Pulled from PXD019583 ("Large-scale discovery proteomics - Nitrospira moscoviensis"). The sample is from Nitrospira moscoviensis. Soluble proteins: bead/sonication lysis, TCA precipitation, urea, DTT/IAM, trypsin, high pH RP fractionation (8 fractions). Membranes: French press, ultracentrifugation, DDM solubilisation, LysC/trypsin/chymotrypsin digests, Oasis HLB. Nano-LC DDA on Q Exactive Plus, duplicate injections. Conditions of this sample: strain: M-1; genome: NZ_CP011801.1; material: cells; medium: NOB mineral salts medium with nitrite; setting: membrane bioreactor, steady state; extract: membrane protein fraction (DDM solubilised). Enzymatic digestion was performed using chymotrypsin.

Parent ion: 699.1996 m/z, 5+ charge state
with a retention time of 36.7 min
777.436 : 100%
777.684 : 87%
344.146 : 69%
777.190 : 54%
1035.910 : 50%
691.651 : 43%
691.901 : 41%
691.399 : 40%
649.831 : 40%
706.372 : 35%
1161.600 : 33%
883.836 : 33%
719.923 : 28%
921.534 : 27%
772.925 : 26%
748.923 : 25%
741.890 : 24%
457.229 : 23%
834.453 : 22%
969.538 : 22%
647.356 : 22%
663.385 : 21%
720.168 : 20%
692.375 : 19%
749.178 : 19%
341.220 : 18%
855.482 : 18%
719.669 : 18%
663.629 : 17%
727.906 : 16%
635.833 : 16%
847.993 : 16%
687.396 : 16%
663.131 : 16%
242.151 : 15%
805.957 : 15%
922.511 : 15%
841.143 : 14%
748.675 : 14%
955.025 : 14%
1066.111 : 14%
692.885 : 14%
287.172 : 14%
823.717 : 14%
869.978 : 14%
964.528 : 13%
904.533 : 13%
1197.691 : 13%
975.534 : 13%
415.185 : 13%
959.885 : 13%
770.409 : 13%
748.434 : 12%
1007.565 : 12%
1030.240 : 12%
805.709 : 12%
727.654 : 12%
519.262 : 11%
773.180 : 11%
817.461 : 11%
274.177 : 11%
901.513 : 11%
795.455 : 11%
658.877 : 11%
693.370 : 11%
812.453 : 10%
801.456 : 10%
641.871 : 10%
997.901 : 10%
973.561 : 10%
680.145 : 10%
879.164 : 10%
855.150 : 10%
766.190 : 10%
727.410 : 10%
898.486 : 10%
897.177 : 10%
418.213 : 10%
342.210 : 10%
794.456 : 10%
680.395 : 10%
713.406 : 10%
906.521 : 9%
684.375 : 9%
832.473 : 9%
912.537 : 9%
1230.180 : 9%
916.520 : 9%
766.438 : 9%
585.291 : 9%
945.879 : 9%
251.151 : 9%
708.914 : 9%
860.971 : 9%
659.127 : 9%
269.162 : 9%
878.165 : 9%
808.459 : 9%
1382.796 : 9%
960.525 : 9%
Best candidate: AKSMTKSQIADHLAGKAGITKKGVVQILDDLAAL
Assignment confidence: 0.99
PTMs: none; Chemical formula: C153H267N43O47S; Precursor mass error: +2.0 ppm; Backbone bonds with an ion: 20 of 33; Protein: Viral histone-like protein (hupB, A0A0K2GIF8); Protein's organism: Nitrospira moscoviensis; Observed mass: 3490.962 Da; Order not fixed by the main ion series: A1-S3, S7-I9, A10-D11, T20-K21, K22-V25, L28-D30, A32-L34
Peak assignments: 242.151 is int LAG, 269.162 is b3-H2O, 274.177 is y3, 287.172 is b3, 341.220 is int VQI, 344.146 is int LDD, 415.185 is int DDLA, 418.213 is b4, 457.229 is int ILDD, 519.262 is b5, 647.356 is b6, 649.831 is b12²⁺, 706.372 is b13²⁺, 713.406 is b21³⁺, 741.890 is b14²⁺, 770.409 is b15²⁺, 834.453 is b16²⁺, 841.143 is b25³⁺, 860.971 is b17-H2O²⁺, 869.978 is b17²⁺, 883.836 is b26³⁺, 898.486 is b18²⁺, 904.533 is y18-NH3²⁺, 921.534 is b27³⁺, 955.025 is b19²⁺, 975.534 is b9, 1035.910 is b30³⁺, 1161.600 is b11